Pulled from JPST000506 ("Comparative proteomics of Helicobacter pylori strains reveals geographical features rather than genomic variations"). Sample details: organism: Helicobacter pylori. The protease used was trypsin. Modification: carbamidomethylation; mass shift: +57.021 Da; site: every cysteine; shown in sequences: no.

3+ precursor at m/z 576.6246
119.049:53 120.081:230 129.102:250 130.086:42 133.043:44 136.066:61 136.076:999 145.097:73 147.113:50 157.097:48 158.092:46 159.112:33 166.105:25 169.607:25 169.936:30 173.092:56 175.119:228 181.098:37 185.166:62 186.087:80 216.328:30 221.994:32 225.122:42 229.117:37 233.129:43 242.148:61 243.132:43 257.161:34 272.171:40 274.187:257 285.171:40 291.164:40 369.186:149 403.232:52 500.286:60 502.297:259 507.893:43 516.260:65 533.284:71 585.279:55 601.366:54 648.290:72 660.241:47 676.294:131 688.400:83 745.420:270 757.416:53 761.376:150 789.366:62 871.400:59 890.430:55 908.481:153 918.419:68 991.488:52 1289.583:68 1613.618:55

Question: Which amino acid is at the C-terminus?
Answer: Residue: arginine (R).

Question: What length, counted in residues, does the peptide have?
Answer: 16 residues long.

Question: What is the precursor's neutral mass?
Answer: 1726.852 Da = 3 × (m/z − 1.00728).

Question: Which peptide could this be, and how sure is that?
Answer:
- TALEGQGYYGSVVEVR [99%]

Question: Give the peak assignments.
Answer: 136.08 (Y immonium); 145.10 (a2); 158.09 (y1-17); 173.09 (b2); 175.12 (y1); 186.09 (internal GQ); 225.12 (internal LE-18); 229.12 (internal VE); 243.13 (internal LE); 257.16 (y2-17); 274.19 (y2); 403.23 (y3); 502.30 (y4); 601.37 (y5); 688.40 (y6); 745.42 (y7); 908.48 (y8)